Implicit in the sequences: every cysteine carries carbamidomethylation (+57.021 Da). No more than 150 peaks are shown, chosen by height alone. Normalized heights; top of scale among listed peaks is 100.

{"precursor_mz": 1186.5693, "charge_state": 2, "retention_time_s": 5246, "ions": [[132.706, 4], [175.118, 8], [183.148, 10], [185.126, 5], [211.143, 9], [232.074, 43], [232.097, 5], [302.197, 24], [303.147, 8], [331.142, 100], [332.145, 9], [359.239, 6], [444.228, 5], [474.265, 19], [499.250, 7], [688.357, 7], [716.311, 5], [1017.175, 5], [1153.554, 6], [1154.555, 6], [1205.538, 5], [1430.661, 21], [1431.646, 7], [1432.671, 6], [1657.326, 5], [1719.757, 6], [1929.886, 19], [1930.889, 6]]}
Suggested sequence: CAVLPISSNPECNEIVDDIAR, 90%
Precursor error: +3.9 ppm; Backbone bonds with an ion: 8 of 20; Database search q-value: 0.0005; Source protein: glycine--tRNA ligase (PTTT1_LOCUS54083, A0A8J9SY75); Taxon: Phaeodactylum tricornutum; Order not fixed by the main ion series: C1-A2, P5-N9, P10-I15, V16-D17, I19-A20
Ion assignments: 175.12 [y1] | 183.15 [LP-CO internal] | 185.13 [IA internal] | 211.14 [LP internal] | 232.07 [b2] | 303.15 [a3] | 331.14 [b3] | 332.15 [b3 M+1] | 359.24 [y3] | 444.23 [b4] | 474.27 [y4] | 499.25 [PISSN internal] | 688.36 [y6] | 1430.66 [y12]

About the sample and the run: The origin of the sample is Phaeodactylum tricornutum. Sample conditions: strain: Pt1 CCMP2561; material: cells; time: 7 days. Peptides were produced with trypsin as the protease. Acquired on Q Exactive HF with HCD.